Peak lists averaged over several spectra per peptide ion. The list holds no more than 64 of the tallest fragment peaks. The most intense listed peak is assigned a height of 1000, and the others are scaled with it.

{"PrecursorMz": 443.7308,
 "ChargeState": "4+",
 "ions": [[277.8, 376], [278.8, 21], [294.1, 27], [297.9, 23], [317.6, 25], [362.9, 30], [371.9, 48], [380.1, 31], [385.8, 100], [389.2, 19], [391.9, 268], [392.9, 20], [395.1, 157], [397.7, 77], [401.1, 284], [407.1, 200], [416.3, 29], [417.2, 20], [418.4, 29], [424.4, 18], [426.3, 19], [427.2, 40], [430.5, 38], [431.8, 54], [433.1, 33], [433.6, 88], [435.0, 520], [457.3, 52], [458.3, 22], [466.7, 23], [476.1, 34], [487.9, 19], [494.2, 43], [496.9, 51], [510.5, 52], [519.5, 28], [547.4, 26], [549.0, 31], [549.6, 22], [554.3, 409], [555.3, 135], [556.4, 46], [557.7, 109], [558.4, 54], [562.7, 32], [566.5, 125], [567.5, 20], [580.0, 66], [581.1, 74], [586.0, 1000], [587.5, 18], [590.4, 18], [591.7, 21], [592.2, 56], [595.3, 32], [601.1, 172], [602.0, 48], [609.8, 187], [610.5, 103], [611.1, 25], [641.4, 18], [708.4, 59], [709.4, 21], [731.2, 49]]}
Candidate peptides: {"QRPTEIKDYSPYFK": 0.99}
Formula: C82H122N20O24
Calculated monoisotopic mass: 1770.8941 Da
Share of listed intensity explained: 29%
Backbone bonds with an ion: 4 of 13
Protein match: Keratin, type I cytoskeletal 14 (Krt14, Q6IFV1)
Order not fixed by the main ion series: Q1-Y9, F13-K14
Identified fragments: 277.8 y4^2+, 294.1 y2, 407.1 b10^3+, 457.3 y3, 458.3 y3 isotope, 554.3 y4, 555.3 y4 isotope, 566.5 b9^2+, 601.1 b10-H2O^2+, 609.8 b10^2+

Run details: The sample under study is from Rattus norvegicus. Ion dissociation was performed by CID. The fragment scans are low resolution (about ±0.5 m/z).